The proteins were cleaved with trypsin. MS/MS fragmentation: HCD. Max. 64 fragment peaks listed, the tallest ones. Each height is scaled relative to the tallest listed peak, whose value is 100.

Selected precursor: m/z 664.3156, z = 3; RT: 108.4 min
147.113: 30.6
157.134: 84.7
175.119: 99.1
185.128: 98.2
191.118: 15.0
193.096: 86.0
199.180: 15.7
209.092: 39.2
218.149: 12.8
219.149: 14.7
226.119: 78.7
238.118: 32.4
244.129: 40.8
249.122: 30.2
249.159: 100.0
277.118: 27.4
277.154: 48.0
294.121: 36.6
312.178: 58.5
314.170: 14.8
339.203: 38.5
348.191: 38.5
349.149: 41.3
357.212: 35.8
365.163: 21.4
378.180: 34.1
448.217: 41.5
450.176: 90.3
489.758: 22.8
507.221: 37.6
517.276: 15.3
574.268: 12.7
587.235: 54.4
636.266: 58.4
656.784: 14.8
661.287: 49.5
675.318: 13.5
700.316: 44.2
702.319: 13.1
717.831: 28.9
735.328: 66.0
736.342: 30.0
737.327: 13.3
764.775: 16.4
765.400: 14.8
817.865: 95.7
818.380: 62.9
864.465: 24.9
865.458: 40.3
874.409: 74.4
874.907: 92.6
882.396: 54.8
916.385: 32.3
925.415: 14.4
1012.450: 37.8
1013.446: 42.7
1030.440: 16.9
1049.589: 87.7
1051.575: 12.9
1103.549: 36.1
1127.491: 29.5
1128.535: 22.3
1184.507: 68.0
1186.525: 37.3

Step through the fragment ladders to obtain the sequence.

The precursor at m/z 664.3156 with charge 3+ has a neutral mass of 1989.925 Da.

Stepping through the y ions from the C-terminus, beginning from water plus a proton (19.018):
y1 147.113: +128.095 = K
y2 218.149: +71.036 = A
y3 378.180: +160.031 = C(+57.02)
y4 507.221: +129.041 = E
y5 636.266: +129.045 = E
y6 735.328: +99.062 = V
y7 882.396: +147.068 = F
y8 1013.446: +131.050 = M
y9 1127.491: +114.045 = N
y10 1184.507: +57.016 = G
Delta mass, final y ion to intact peptide (MH+): 806.43 = a gap, left open

b series, N-terminal end first, starting from the mass of a proton (1.007):
b2 244.129: +243.122 = a gap (could be D + K, or R + S, in either order)
b3 357.212: +113.083 = L/I
b ion 864.465: +507.253 = a gap, left open

Joining the ladders at b 357.212 and y 1184.507: 450.22 = a gap, left open

Partial sequence: [243.122 Da]L[450.22 Da]GNMFVEEC(cam)AK. L is written for L/I.

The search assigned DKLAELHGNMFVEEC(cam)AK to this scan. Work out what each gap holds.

DK weighs 243.122, for the gap of 243.122.
AELH weighs 450.223, for the gap of 450.22.
Whole peptide: calculated 1989.929 Da, measured 1989.925.

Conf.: 99%
Identified fragments: y1 = 147.113, y2 = 218.149, y3 = 378.180, y4 = 507.221, y5 = 636.266, y6 = 735.328, y7 = 882.396, y8 = 1013.446, y9 = 1127.491, y10 = 1184.507, y11++ = 661.287, y12++ = 717.831, y14++ = 817.865, y15++ = 874.409, b2 = 244.129, b3 = 357.212, b8 = 864.465, b9++ = 489.758, b2-H2O = 226.119, b3-H2O = 339.203, int. LAE = 314.170, y15++ 13C = 874.907